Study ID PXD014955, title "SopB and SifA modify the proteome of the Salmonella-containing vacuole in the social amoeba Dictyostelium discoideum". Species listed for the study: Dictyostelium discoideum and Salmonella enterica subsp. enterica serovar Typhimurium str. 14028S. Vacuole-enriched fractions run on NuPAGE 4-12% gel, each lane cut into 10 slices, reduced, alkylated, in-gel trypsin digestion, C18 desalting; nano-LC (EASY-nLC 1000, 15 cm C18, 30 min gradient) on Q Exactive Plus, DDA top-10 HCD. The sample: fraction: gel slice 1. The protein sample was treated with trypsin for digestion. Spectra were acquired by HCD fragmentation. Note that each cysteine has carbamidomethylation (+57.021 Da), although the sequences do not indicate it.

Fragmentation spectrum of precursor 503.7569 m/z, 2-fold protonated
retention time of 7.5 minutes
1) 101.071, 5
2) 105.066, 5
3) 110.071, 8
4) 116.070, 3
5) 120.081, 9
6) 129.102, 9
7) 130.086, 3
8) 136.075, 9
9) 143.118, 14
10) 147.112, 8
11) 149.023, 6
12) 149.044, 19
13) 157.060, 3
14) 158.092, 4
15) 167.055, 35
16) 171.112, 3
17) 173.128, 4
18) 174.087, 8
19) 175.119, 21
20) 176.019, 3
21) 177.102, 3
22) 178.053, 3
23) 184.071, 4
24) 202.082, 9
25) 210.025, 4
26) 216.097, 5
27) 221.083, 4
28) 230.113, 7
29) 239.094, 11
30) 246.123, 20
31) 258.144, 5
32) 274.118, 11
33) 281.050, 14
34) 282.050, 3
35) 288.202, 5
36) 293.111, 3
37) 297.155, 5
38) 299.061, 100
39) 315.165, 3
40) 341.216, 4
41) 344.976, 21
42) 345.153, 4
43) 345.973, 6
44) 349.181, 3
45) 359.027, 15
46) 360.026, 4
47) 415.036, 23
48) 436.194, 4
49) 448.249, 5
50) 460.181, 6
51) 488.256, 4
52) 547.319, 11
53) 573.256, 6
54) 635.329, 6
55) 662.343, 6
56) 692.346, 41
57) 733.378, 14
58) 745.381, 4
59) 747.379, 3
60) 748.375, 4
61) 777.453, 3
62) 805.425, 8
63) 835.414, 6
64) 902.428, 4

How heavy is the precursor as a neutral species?
The calculation (m/z − 1.00728) × 2 returns 1005.499 Da.

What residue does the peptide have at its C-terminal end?
Arginine, symbol R.

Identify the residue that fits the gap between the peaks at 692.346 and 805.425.
Taking the difference yields 113.079, in agreement with leucine or isoleucine (L/I), residue mass 113.084.

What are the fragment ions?
175.119 -> y1, 488.256 -> y4, 635.329 -> y5, 692.346 -> y6, 805.425 -> y7, 202.082 -> b2, 315.165 -> b3, 158.092 -> y1-NH3, 184.071 -> b2-H2O, 297.155 -> b3-H2O, 174.087 -> a2, 101.071 -> imm. Q, 120.081 -> imm. F

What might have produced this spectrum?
{"NSIGFQNAR": "confident, 99%"}